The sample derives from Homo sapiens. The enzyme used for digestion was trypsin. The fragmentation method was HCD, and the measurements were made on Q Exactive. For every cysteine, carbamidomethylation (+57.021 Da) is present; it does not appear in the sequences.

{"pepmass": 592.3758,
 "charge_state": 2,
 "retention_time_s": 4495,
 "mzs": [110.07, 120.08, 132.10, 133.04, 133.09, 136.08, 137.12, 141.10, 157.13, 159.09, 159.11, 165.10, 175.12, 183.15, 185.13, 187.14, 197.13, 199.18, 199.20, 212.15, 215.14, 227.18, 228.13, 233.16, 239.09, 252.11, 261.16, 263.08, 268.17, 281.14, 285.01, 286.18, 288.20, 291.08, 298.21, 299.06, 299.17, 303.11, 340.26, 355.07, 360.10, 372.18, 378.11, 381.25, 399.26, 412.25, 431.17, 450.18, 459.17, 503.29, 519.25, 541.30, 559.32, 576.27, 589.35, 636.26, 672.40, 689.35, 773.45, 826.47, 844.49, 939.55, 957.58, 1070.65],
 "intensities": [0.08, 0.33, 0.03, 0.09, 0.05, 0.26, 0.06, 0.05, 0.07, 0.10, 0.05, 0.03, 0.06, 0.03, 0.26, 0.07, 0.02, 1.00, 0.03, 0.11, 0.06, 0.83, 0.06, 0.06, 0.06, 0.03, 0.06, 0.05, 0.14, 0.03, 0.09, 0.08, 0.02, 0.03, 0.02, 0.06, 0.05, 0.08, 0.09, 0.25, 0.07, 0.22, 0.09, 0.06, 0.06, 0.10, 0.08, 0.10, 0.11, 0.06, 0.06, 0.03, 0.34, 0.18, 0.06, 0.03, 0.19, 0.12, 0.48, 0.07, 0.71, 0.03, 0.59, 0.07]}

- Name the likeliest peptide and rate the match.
  LLIATIFLNR(+10.01)
Posterior probability: 99%
Not ruled out: none close

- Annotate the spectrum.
  y1 at 185.13, y2 at 299.17, y3 at 412.25, y4 at 559.32, y5 at 672.40, y6 at 773.45, y7 at 844.49, y8 at 957.58, y9 at 1070.65, b2 at 227.18, b3 at 340.26, y7-H2O at 826.47, y8-H2O at 939.55, a2 at 199.18, TI-CO internal at 187.14, TI-H2O internal at 197.13, TI internal at 215.14, LN internal at 228.13, IF-CO internal at 233.16, IF internal at 261.16, IAT-H2O internal at 268.17, IAT internal at 286.18, LIA internal at 298.21, LIAT internal at 399.26, F immonium at 120.08

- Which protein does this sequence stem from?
  Methyl-CpG-binding domain protein 4 (MBD4, O95243), residues 459 to 468.

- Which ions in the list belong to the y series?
  y1, y2, y3, y4, y5, y6, y7, y8 and y9.

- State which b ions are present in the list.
  b2 and b3.

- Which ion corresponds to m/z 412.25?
  The peak at m/z 412.25 is y3: the last 3 residues (LNR), charge 1+.